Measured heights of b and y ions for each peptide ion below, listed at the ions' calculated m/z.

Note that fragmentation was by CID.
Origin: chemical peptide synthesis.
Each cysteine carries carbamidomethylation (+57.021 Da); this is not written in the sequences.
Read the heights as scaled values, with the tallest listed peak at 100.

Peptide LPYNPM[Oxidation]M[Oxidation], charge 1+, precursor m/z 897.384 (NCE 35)
313.09 6 y2
410.14 100 y3
488.25 35 b4
524.18 24 y4
585.30 2 b5
687.25 7 y5
732.34 18 b6
784.30 14 y6

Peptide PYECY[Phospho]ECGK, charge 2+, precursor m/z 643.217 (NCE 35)
204.13 6 y2
261.12 43 b2
364.16 26 y3
390.17 32 b3
448.64 4 y6++
493.21 13 y4
513.16 3 y7++
550.20 12 b4
594.69 62 y8++
736.24 35 y5
793.23 8 b5
896.27 100 y6
922.27 25 b6
1025.31 20 y7
1082.30 14 b7
1139.32 8 b8
1188.37 41 y8

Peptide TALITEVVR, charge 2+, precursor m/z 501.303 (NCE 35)
173.09 17 b2
175.12 5 y1
274.19 6 y2
286.18 37 b3
373.26 8 y3
399.26 31 b4
415.26 22 y7++
450.78 1 y8++
603.35 100 y5
629.35 3 b6
716.43 61 y6
728.42 5 b7
827.49 5 b8
829.51 58 y7

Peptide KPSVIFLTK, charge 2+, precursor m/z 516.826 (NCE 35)
226.15 5 b2
248.16 3 y2
360.74 2 y6++
361.24 3 y3
393.25 2 b7++
404.25 1 y7++
412.26 2 b4
443.77 8 b8++
452.78 31 y8++
508.31 100 y4
525.34 1 b5
621.40 6 y5
672.41 6 b6
720.47 5 y6
785.49 10 b7
807.50 16 y7
886.54 7 b8
904.55 48 y8